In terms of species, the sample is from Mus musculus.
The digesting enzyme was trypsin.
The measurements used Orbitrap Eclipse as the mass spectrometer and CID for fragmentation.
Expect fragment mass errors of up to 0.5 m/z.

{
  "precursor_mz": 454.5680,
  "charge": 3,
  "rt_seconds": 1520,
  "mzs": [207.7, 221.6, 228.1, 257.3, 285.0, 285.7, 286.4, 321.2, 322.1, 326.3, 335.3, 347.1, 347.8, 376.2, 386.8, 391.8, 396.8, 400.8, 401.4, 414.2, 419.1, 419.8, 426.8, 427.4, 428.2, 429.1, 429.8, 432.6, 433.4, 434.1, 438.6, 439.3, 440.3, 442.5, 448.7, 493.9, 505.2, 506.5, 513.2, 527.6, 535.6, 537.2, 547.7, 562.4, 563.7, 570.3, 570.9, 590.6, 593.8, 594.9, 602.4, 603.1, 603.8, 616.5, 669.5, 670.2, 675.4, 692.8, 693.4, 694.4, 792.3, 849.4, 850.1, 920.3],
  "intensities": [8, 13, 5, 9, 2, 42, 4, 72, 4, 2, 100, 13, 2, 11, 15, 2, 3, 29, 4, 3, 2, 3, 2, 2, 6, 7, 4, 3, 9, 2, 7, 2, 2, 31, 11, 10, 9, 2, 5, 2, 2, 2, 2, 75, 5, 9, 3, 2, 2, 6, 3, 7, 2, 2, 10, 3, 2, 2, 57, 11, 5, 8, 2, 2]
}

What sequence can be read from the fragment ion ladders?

Precursor m/z 454.5680 at 3+ works out to 1360.682 Da neutral mass.

The y series is read from the C-terminus and starts from water plus a proton (19.018):
y? 376.2: +357.2 = an unassigned stretch
y? 505.2: +129.0 = E
y? 562.4: +57.2 = G
y? 693.4: +131.0 = M
y? 792.3: +98.9 = V
y? 849.4: +57.1 = G
From the final y ion to the whole peptide (MH+): 512.3 = tentatively A + H, after taking off the terminal +304.21, order unknown

b series, read from the N-terminus, starting from a proton (1.007):
b1 442.5: +441.5 = H with the terminal +304.21
b2 513.2: +70.7 = A
b3 570.3: +57.1 = G
b4 669.5: +99.2 = V

These steps get as far as [+304.2071]-HAGVMGE[357.2 Da], leaving the gaps open.

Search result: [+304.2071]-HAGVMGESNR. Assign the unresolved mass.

357.2 Da is SNR, whose residues add up to 357.176.
Peptide mass: 1360.684 Da (calculated).

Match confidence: secure
Fragment ions: {"221.6": "b1^2+", "257.3": "b2^2+", "285.7": "b3^2+", "335.3": "b4^2+", "347.1": "y6^2+", "376.2": "y3", "396.8": "y7^2+", "400.8": "b5^2+", "414.2": "a1", "442.5": "b1", "448.7": "p-H2O^3+", "493.9": "b7^2+", "505.2": "y4", "513.2": "b2", "562.4": "y5", "570.3": "b3", "669.5": "b4", "693.4": "y6", "694.4": "y6 13C", "792.3": "y7", "849.4": "y8"}